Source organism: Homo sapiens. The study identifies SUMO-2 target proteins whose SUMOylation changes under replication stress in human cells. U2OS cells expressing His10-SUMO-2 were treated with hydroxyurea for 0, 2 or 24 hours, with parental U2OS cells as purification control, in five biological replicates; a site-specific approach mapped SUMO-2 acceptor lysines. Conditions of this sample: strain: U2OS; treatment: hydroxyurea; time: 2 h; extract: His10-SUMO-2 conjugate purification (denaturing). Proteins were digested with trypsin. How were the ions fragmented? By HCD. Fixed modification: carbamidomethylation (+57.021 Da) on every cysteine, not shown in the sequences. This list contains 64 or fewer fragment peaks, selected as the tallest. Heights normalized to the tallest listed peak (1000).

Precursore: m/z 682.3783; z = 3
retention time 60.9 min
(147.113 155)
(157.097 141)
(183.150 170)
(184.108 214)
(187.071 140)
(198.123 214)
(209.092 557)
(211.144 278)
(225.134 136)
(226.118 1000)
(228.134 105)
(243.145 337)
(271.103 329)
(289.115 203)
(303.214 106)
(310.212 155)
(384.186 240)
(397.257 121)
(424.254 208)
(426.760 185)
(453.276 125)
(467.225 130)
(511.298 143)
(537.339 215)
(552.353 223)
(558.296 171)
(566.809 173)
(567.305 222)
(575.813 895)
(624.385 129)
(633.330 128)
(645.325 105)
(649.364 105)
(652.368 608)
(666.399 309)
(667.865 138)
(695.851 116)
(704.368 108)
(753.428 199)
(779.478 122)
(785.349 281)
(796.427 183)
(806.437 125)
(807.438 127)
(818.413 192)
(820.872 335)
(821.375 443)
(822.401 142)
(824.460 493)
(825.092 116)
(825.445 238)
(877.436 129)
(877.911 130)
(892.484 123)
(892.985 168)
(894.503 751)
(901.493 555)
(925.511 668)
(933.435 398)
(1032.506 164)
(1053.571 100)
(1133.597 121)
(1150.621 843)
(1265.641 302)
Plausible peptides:
1. NKPIVNIDPQTAELNHLK as its M+1 isotope (confidence 0.90)
Mods: none
Monoisotopic mass: 2043.1113 Da
Intensity explained: 65%
Protein's organism: Homo sapiens
Precursor neutral mass: 2044.113 Da (M+1 peak)
Assignments:
y1: 147.113
y3: 397.257
y4: 511.298
y5: 624.385
y6: 753.428
y7: 824.460
y8: 925.511
y9: 1053.571
y10: 1150.621
y10^2+: 575.813
y11: 1265.641
y11^2+: 633.330
y14^2+: 796.427
y16^2+: 901.493
b2: 243.145
b4: 453.276
b5: 552.353
b6: 666.399
b7: 779.478
b8: 894.503
y7-NH3: 807.438
y10-NH3: 1133.597
y10-H2O^2+: 566.809
y10-NH3^2+: 567.305
y16-H2O^2+: 892.484
b2-H2O: 225.134
b2-NH3: 226.118
b6-NH3: 649.364
int. PI-CO: 183.150
int. PI: 211.144
int. NI: 228.134
int. PIV: 310.212
int. PIVN: 424.254
int. PIVNI: 537.339
int. PIVNID: 652.368
y16-H2O^2+ isotope: 892.985